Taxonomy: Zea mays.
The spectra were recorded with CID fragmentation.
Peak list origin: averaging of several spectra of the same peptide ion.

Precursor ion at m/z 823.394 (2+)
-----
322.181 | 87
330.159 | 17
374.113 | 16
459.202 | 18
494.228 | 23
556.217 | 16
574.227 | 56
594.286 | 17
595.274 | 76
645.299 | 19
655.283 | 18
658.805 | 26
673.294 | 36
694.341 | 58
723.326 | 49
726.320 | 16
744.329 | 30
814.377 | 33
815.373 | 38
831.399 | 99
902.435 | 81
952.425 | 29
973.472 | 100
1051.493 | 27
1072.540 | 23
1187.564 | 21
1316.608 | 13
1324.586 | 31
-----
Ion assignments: 322.181 y2 +FR; 494.228 y4 +GD; 595.274 y5 +T; 694.341 y6 +V; 831.399 y7 +H; 902.435 y8 +A; 973.472 y9 +A; 1072.540 y10 +V; 1187.564 y11 +D; 594.286 y11²⁺; 1316.608 y12 +E; 658.805 y12²⁺; 723.326 y13²⁺ +E; 330.159 b3 +SLE; 459.202 b4 +E; 574.227 b5 +D; 673.294 b6 +V; 744.329 b7 +A; 815.373 b8 +A; 952.425 b9 +H; 1051.493 b10 +V; 1324.586 b13 +TGD; 556.217 b5-H2O; 655.283 b6-H2O; 726.320 b7-H2O; 645.299 a6; 814.377 precursor-H2O²⁺; 374.113 internal EED
Matches:
#1 SLEEDVAAHVTGDFR | 0.99
Elemental formula: C70H108N20O26
Calculated monoisotopic mass: 1644.7744 Da
Matched intensity: 100%
Cleavages seen: 11 of 14
Order not fixed by the main ion series: S1-L2, G12-D13, F14-R15